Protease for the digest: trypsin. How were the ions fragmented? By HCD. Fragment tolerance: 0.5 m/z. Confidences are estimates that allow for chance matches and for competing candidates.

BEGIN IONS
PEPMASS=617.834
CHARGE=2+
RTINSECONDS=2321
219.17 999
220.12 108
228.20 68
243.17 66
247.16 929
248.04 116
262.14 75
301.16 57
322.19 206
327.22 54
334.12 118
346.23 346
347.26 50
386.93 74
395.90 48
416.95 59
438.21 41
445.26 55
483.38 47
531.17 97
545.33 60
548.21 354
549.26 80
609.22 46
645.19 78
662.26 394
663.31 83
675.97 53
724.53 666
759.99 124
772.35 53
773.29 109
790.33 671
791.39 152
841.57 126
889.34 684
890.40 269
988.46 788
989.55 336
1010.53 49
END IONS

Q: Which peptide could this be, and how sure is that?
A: FVVVQNPEFR
P(correct): 99%

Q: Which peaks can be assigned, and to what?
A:
* 322.19 = y_2
* 548.21 = y_4
* 662.26 = y_5
* 790.33 = y_6
* 395.90 = y_6^2
* 889.34 = y_7
* 988.46 = y_8
* 247.16 = b_2
* 346.23 = b_3
* 445.26 = b_4
* 531.17 = y_4-NH3
* 645.19 = y_5-NH3
* 772.35 = y_6-H2O
* 773.29 = y_6-NH3
* 219.17 = a_2
* 545.33 = a_5
* 549.26 = y_4 iso1
* 663.31 = y_5 iso1
* 791.39 = y_6 iso1
* 890.40 = y_7 iso1
* 989.55 = y_8 iso1

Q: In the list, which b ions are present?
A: b2, b3 and b4.

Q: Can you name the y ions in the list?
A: y2, y4, y5, y6, y7 and y8.

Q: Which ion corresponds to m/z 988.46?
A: m/z 988.46 is identified as y_8, representing the last 8 residues (VVQNPEFR), charge 1+.